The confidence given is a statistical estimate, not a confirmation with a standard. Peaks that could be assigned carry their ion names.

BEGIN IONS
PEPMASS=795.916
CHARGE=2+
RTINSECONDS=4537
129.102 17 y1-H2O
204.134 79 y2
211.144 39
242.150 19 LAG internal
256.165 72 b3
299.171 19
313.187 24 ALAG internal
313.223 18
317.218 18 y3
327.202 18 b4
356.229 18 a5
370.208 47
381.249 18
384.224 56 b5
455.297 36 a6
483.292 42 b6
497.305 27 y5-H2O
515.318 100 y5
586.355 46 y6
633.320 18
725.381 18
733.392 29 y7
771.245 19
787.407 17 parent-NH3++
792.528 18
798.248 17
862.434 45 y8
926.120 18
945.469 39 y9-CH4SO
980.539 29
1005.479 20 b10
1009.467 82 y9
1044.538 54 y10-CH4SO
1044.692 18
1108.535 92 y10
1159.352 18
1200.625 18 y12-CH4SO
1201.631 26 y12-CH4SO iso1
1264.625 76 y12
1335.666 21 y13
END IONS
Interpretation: AALAGVVM(+15.99)EM(+15.99)APTLGK
Match confidence: 99%
Not ruled out: none in contention
Mods: oxidation on M8 and oxidation on M10; Share of listed intensity explained: 78%; Species: Chlamydomonas reinhardtii; Neutral mass: 1589.817 Da

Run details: The sample was prepared from Chlamydomonas reinhardtii. Recorded for this sample: material: soluble secretome of mating gametes; extract: SDS-PAGE gel slice, tryptic digest. Digestion protease: trypsin. These spectra were measured on Orbitrap Fusion.